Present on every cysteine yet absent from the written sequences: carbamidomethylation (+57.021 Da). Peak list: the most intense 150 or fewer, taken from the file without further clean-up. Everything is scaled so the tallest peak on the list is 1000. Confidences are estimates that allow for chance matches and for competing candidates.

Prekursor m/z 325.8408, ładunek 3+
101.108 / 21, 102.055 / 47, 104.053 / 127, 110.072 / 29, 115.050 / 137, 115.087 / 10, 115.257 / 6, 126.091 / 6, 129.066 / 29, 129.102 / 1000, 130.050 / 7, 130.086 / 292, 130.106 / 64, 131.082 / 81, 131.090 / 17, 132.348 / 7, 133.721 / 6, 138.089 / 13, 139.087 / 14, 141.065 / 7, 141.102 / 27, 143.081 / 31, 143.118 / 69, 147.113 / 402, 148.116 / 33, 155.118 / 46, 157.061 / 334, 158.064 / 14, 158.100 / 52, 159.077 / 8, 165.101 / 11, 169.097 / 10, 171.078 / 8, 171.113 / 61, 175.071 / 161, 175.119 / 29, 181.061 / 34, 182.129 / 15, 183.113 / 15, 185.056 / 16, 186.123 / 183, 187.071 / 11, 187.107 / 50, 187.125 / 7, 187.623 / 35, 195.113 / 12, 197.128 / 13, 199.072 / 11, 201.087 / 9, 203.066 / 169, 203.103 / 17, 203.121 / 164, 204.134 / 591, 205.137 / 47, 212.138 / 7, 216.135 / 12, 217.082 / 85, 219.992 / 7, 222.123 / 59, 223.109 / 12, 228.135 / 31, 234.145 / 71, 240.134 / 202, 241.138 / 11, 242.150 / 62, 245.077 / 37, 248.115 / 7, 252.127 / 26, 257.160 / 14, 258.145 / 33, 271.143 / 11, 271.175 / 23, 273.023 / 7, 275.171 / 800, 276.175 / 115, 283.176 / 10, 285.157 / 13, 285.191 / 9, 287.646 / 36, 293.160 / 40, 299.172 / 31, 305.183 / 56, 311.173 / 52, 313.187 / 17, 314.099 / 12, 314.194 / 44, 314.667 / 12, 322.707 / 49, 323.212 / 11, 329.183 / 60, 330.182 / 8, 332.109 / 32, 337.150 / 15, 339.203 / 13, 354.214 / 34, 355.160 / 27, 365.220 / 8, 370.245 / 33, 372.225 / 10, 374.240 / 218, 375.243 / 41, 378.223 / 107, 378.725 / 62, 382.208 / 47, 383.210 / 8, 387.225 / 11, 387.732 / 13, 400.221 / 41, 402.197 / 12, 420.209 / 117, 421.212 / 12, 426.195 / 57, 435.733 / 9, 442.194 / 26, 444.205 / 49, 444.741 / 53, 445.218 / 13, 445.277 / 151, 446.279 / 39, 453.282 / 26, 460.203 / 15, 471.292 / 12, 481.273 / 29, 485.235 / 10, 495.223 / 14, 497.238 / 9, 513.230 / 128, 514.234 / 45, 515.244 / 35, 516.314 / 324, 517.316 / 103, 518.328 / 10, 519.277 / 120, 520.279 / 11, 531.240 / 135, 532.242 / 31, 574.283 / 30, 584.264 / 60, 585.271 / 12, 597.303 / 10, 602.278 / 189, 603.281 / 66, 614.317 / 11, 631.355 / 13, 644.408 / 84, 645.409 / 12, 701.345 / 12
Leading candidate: SDEKAAVAGK 0.99
Elemental formula: C40H70N12O16; Monoisotopic mass: 974.5033 Da; Error: -2.8 ppm; Intensity explained: 73%; Backbone bonds with an ion: 9 of 9; Species: Homo sapiens
Fragment assignments: immonium K 101.108, immonium E 102.055, internal AA-CO 115.087, internal AG 129.066, y1-H2O 129.102, y1-NH3 130.086, y1-H2O+i 130.106, y1-NH3+i 131.090, y3^2 138.089, internal AA 143.081, internal AV-CO 143.118, y1 147.113, y1+i 148.116, internal AV 171.113, a2 175.071, b2-H2O 185.056, y2-H2O 186.123, y2-NH3 187.107, y2-H2O+i 187.125, y4^2 187.623, b2 203.066, y2 204.134, y2+i 205.137, internal DE-CO 217.082, internal VAG 228.135, internal AAV 242.150, internal DE 245.077, y3-H2O 257.160, y3-NH3 258.145, internal KAA 271.175, y3 275.171, y3+i 276.175, internal AVAG 299.172, internal EKA-H2O 311.173, internal AAVA 313.187, b3-H2O 314.099, y7-NH3^2 314.194, y7^2 322.707, internal EKA 329.183, b3 332.109, internal KAAV 370.245, y4 374.240, y4+i 375.243, y8-H2O^2 378.223, y8-H2O^2+i 378.725, y8^2 387.225, internal EKAA 400.221, y9-H2O^2 435.733, b4-H2O 442.194, internal DEKA 444.205, y9^2 444.741, y5 445.277, y5+i 446.279, b4 460.203, b5-H2O 513.230, b5-H2O+i 514.234, y6 516.314, y6+i 517.316, b5 531.240, b5+i 532.242, a6 574.283, b6-H2O 584.264, b6-H2O+i 585.271, b6 602.278, b6+i 603.281, y7 644.408, y7+i 645.409, b7 701.345

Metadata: Sample organism: Homo sapiens. enzyme=trypsin. For these spectra the fragmentation method was HCD.